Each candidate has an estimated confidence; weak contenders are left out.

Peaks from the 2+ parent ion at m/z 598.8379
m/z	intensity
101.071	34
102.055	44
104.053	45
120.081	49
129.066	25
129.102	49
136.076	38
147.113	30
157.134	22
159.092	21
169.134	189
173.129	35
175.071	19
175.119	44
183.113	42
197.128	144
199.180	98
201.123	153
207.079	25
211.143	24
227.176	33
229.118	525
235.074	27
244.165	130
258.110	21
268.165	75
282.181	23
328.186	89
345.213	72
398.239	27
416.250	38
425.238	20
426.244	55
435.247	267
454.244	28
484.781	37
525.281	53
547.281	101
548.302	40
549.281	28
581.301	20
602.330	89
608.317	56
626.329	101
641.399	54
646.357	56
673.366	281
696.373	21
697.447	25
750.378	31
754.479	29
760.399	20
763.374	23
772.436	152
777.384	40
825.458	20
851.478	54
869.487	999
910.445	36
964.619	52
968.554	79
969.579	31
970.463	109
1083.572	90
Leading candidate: LDVPVAWATPK (high)
Mods: none
Chemical formula: C57H89N13O15
Matched intensity: 71%
Cleavages seen: 9 of 10
Neutral mass: 1195.661 Da
Order not shown by the fragments: L1-D2
Annotated peaks:
129.102,y1-H2O
147.113,y1
159.092,Imm-W
169.134,internal VP-CO
197.128,internal VP
201.123,a2
229.118,b2
244.165,y2
268.165,internal PVA
328.186,b3
345.213,y3
398.239,y4-H2O
416.250,y4
425.238,b4
426.244,y8-H2O 2+
435.247,y8 2+
454.244,internal PVAW
484.781,y9 2+
525.281,internal PVAWA
602.330,y5
626.329,internal PVAWAT
673.366,y6
772.436,y7
851.478,y8-H2O
869.487,y8
968.554,y9

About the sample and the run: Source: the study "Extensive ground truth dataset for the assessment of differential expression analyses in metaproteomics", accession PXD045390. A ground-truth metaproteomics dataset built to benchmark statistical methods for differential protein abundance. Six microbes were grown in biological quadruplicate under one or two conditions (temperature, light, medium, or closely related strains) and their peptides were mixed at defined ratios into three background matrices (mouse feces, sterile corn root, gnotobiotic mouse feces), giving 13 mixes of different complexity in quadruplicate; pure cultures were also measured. Proteolysis was carried out with trypsin. Mass spectrometer Orbitrap Exploris 480, fragmentation HCD.